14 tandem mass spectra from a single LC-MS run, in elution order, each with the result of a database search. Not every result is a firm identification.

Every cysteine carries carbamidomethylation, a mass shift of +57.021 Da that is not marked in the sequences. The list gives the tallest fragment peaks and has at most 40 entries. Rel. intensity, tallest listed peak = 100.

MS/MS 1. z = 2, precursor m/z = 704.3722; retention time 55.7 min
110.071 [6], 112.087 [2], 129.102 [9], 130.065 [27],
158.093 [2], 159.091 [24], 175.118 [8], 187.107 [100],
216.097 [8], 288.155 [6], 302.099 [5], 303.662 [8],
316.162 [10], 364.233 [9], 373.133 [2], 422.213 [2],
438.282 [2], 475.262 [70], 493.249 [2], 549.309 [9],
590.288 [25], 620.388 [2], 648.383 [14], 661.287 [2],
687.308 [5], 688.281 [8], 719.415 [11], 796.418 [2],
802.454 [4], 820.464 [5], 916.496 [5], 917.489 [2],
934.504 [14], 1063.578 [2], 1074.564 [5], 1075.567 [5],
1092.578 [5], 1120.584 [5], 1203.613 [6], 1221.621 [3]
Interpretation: LLHGQVATNWTPA
Est. probability: 0.99
Peak labels:
immonium H: 110.071
immonium W: 159.091
y2: 187.107
TN internal: 216.097
y3: 288.155
b3: 364.233
HGQV internal: 422.213
b5: 549.309
a6: 620.388
b6: 648.383
b7: 719.415
b8-H2O: 802.454
b8: 820.464
b9-H2O: 916.496
b9-NH3: 917.489
b9: 934.504
b10: 1120.584
b11-H2O: 1203.613
b11: 1221.621

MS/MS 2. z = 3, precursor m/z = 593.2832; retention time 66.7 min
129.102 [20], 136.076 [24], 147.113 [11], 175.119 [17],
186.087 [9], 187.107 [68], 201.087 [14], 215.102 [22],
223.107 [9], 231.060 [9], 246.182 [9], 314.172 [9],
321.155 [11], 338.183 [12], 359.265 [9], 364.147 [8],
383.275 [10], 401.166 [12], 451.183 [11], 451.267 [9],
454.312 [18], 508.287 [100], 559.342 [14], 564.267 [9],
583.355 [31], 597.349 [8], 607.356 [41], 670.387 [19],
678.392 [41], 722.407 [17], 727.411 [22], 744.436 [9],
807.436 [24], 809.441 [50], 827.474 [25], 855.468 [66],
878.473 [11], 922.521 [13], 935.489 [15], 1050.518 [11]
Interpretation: DVEGVNNN[Deamidated]GAEAVGLYR
Est. probability: 0.90
Peak labels:
immonium Y: 136.076
y1: 175.119
a2: 187.107
AE internal: 201.087
b2: 215.102
y2-NH3: 321.155
y2: 338.183
b4: 401.166
y3: 451.267
y4: 508.287
y5: 607.356
y6: 678.392
y7: 807.436
y8: 878.473
y9: 935.489
y10: 1050.518

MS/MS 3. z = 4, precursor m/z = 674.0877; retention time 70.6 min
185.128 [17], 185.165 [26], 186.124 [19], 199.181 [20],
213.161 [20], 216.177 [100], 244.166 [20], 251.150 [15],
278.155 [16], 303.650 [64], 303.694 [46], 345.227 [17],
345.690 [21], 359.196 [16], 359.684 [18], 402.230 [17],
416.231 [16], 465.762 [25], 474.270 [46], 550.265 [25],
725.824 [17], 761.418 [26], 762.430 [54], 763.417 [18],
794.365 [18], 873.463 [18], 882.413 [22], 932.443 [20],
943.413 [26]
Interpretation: SKN[Deamidated]HHLIVLAEGVM[Oxidation]HGEEFAAQMK
Est. probability: 0.35
Alternatives: SKNHHLIVLAEGVM[Oxidation]HGEEFAAQMK picked at isotope +1 (0.05)
Either deamidation, or the instrument picked a heavier isotope.
Peak labels, taking the likeliest candidate:
y2: 278.155
b6 2+: 359.684
b7 2+: 416.231
b8 2+: 465.762
y13 2+: 725.824
y16 2+: 882.413

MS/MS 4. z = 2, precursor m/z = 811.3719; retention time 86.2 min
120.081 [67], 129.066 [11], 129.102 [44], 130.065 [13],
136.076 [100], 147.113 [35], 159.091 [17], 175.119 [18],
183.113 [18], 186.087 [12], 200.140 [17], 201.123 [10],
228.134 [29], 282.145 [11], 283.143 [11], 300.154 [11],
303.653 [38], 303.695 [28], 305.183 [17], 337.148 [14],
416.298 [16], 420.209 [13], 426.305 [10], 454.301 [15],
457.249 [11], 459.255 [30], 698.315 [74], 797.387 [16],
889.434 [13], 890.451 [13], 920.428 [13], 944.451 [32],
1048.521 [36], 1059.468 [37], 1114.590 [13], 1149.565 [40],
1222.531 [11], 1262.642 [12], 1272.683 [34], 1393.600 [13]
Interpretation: LNGNYDFVFMDSAK picked at isotope +1
Est. probability: 0.99
Peak labels:
immonium F: 120.081
y1-H2O: 129.102
immonium Y: 136.076
y1: 147.113
a2: 200.140
y2-NH3: 201.123
b2: 228.134
y3: 305.183
y4: 420.209
y6: 698.315
y7: 797.387
y8: 944.451
y9: 1059.468
y10: 1222.531
y12: 1393.600

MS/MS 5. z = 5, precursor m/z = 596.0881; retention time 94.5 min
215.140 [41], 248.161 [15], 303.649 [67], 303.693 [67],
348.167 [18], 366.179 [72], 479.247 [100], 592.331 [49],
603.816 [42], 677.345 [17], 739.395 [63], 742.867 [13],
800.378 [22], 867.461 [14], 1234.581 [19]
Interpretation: DIHPEYRPVVFMDTSTGYQFLSGSTK picked at isotope +1
Est. probability: 0.85
Peak labels:
y2: 248.161
b3-H2O: 348.167
b3: 366.179
y5: 479.247
y6: 592.331
b10 2+: 603.816
b11 2+: 677.345
y7: 739.395
b12 2+: 742.867
b13 2+: 800.378
y8: 867.461

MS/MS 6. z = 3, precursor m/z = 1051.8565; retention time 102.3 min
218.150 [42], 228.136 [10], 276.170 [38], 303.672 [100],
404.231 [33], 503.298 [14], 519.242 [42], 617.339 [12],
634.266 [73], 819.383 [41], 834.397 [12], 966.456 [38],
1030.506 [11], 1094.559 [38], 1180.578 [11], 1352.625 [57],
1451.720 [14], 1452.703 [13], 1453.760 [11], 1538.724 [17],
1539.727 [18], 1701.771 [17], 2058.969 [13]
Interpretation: FKQVNAYATAPLFYSVGDTLFGKN[Deamidated]GEDAK picked at isotope +1
Est. probability: 0.90
Peak labels:
y2: 218.150
QV internal: 228.136
b2: 276.170
b3: 404.231
b4: 503.298
y5: 519.242
b5: 617.339
y6: 634.266
y8: 819.383
y9: 966.456
b10: 1094.559
y11: 1180.578
y13: 1352.625
y14: 1451.720
y15: 1538.724
y15 13C: 1539.727
y16: 1701.771
y19: 2058.969

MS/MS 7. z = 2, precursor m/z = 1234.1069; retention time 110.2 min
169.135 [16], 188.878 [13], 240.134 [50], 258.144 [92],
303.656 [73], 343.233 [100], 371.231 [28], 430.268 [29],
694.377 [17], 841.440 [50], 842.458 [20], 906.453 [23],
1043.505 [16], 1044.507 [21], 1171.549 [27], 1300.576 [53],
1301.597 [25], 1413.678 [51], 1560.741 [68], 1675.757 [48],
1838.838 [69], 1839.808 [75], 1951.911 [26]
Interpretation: EKSGLLYDFIEQSDFYTSPVK picked at isotope +1
Est. probability: 0.99
Peak labels:
b2-H2O: 240.134
b2: 258.144
y3: 343.233
y4: 430.268
y6: 694.377
y7: 841.440
b8: 906.453
y9: 1043.505
y9 13C: 1044.507
y10: 1171.549
y11: 1300.576
y12: 1413.678
y13: 1560.741
y14: 1675.757
y15: 1838.838
y16: 1951.911

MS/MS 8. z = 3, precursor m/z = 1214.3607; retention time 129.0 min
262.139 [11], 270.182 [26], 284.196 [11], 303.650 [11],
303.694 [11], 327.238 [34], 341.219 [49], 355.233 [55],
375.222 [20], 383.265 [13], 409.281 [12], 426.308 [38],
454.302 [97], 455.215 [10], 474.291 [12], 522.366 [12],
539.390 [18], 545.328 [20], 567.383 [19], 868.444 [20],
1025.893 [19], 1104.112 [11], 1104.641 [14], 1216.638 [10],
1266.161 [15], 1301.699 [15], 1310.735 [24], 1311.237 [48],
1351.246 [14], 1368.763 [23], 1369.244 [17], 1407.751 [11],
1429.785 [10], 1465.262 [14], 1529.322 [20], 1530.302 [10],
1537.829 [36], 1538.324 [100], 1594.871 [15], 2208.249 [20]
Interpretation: AIGLVIPELN[Deamidated]GKLDGAAQRVPVPTGSVTELVAVLDK
Est. probability: 0.75
Peak labels:
y2: 262.139
GLV internal: 270.182
IGL internal: 284.196
a4: 327.238
b4: 355.233
y3: 375.222
IGLV internal: 383.265
a5: 426.308
b5: 454.302
PELN[Deamidated] internal: 455.215
y4: 474.291
a6: 539.390
y5: 545.328
b6: 567.383
y22 2+: 1104.112
y26 2+: 1310.735
y26 2+ 13C: 1311.237
y30-NH3 2+: 1529.322
y30 2+: 1537.829
y30 2+ 13C: 1538.324

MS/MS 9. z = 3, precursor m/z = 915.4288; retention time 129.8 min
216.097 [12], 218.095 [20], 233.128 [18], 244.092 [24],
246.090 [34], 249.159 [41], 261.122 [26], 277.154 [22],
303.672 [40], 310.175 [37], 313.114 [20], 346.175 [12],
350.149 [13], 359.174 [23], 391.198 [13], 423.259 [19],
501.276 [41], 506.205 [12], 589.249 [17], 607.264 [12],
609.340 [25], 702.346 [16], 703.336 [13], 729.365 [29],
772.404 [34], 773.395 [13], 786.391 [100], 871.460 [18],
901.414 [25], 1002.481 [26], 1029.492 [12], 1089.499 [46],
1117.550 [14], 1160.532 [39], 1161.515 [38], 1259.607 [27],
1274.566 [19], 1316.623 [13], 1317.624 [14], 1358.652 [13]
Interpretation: YLNESLPYMNTTAEN[Deamidated]MVYWIYK
Est. probability: 0.60
Alternatives: YLNESLPYMNTTAENMVYWIYK picked at isotope +1 (0.20); YLNESLPYMN[Deamidated]TTAENMVYWIYK (0.05)
Peak labels, taking the likeliest candidate:
a2: 249.159
b2: 277.154
y2: 310.175
b3: 391.198
y3: 423.259
PYMN internal: 506.205
b5: 607.264
y4: 609.340
b6-H2O: 702.346
b6-NH3: 703.336
y5: 772.404
y6: 871.460
y8: 1117.550
y10: 1317.624

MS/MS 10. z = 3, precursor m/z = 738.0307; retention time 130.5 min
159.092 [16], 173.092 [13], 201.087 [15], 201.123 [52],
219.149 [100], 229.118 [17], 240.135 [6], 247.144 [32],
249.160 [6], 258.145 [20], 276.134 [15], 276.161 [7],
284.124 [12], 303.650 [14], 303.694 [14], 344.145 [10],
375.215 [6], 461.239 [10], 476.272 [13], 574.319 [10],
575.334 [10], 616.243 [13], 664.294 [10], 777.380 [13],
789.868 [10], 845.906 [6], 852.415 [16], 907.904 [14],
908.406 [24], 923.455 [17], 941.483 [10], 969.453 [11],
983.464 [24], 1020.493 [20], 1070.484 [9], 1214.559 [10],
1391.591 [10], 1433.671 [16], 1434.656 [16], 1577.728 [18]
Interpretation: FVAGFIGSPAMNFFEVTVEK plus a sodium ion in place of a proton (+21.982 Da), site not determined
Est. probability: 0.40
Peak labels:
a2: 219.149
b2: 247.144
y2-H2O: 258.145
AGF internal: 276.134
y2: 276.161
y4: 476.272
y5: 575.334
y15 2+: 845.906
y18 2+: 983.464
y8: 1020.493
y12: 1433.671
y14: 1577.728

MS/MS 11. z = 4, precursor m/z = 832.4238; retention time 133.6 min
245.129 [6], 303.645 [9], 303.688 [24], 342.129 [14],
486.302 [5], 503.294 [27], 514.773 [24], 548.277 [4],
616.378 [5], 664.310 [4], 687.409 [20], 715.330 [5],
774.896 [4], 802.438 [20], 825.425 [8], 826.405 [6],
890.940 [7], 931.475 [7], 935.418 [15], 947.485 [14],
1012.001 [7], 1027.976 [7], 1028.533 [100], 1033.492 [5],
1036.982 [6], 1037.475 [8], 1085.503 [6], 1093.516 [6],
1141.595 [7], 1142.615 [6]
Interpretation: no reliable match

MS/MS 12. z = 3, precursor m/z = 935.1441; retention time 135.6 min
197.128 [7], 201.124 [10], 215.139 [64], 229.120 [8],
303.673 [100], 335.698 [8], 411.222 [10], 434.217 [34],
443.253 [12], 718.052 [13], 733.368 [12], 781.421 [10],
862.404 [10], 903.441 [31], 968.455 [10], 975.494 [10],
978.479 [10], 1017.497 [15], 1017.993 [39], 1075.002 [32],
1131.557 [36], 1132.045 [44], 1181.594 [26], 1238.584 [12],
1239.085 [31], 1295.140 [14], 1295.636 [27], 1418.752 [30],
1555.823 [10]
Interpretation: TIIDVLDVEPVLNQEQLELADQMR with a sodium ion in place of a proton (+21.982 Da); the site is not settled
Est. probability: 0.40
Peak labels:
b2-H2O: 197.128
ID-CO internal: 201.124
b2: 215.139
ID internal: 229.120
y3: 434.217
b4: 443.253
y6: 733.368
y7: 862.404
y15 2+: 903.441
y8: 975.494
y17 2+: 1017.497
y18 2+: 1075.002
y19 2+: 1131.557
y21 2+: 1238.584
y21 2+ 13C: 1239.085
y22 2+: 1295.140
y22 2+ 13C: 1295.636

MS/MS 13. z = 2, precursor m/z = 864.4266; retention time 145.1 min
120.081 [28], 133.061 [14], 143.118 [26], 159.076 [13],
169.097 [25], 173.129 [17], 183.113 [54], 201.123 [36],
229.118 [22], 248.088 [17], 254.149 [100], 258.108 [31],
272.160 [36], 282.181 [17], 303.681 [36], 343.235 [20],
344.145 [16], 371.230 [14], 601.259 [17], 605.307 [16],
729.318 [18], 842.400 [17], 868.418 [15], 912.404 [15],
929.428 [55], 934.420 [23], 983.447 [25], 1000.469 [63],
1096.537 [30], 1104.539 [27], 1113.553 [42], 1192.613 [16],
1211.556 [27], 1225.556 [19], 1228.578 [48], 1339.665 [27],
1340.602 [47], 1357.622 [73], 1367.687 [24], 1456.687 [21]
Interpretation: no confident match

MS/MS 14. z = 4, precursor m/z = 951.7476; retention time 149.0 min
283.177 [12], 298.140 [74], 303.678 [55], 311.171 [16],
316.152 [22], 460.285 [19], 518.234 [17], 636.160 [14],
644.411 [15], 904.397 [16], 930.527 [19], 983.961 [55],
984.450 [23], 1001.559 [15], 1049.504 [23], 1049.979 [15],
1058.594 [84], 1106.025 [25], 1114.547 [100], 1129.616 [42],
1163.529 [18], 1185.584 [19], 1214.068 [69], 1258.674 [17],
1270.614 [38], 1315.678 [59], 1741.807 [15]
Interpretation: ALSGLDSLYSIVQM[Oxidation]PGGVPVATMAIGEAGATNAALTALR picked at isotope +1
Est. probability: 0.30
Alternatives: ALSGLDSLYSIVQMPGGVPVATM[Oxidation]AIGEAGATNAALTALR picked at isotope +1 (0.30)
The doubt is over which residue is modified.
Peak labels, taking the likeliest candidate:
b4-H2O: 311.171
y4: 460.285
y6: 644.411
y9: 930.527
y10: 1001.559
y11: 1058.594
y12: 1129.616
y13: 1258.674
y14: 1315.678

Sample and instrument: This one is from Streptococcus mutans serotype C. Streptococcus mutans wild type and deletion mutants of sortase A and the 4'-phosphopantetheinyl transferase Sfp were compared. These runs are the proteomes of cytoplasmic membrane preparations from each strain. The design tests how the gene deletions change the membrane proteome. The sample: material: cytoplasmic membrane; medium: Terleckyj defined medium; genotype: wild type. Peptides were produced with trypsin as the protease. Analysis was carried out on Q Exactive HF.